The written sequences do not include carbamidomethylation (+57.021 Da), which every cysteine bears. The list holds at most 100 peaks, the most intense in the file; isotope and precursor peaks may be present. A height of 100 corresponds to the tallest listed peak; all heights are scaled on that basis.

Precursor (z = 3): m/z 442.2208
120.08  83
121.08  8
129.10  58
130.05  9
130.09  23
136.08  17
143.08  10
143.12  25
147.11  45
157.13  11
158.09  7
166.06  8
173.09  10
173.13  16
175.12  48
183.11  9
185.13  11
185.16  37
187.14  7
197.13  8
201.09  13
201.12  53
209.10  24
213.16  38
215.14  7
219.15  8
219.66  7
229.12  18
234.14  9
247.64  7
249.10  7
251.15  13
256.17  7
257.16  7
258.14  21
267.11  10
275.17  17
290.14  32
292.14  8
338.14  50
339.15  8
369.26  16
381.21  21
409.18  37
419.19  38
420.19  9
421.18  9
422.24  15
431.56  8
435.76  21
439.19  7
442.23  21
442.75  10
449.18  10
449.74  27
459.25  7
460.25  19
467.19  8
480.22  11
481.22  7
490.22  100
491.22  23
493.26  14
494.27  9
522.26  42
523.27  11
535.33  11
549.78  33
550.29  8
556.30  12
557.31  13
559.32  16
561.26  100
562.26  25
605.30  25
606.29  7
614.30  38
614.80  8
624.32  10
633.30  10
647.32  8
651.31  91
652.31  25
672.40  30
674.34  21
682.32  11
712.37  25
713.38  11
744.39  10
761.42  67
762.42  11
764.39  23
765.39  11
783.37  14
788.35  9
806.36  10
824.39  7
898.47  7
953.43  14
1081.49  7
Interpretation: AHEALELAAEDR
Reliability: 0.99
Precursor mass error: -1.0 ppm
Bond coverage: 10 of 11
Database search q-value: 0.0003
Organism: Caenorhabditis elegans
Observed mass: 1323.641 Da
Residues the ladder does not order: A1-H2
Peaks accounted for: 561.26 (y5) | 490.22 (y4) | 651.31 (b6) | 338.14 (b3) | 175.12 (y1) | 522.26 (b5) | 419.19 (y3) | 409.18 (b4) | 290.14 (y2) | 562.26 (y5 isotope) | 652.31 (b6 isotope) | 209.10 (b2) | 491.22 (y4 isotope) | 764.39 (b7) | 674.34 (y6) | 765.39 (b7 isotope) | 633.30 (b6-H2O) | 420.19 (y3 isotope) | 494.27 (a5) | 339.15 (b3 isotope) | 158.09 (y1-NH3)

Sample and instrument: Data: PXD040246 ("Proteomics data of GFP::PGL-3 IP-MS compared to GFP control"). Material from Caenorhabditis elegans was analysed. Sample conditions: material: embryos; treatment: heat stress (26 °C); extract: GFP-Trap immunoprecipitation. Proteins were proteolysed with trypsin. Note that the data were acquired on Orbitrap Exploris 480 with HCD fragmentation.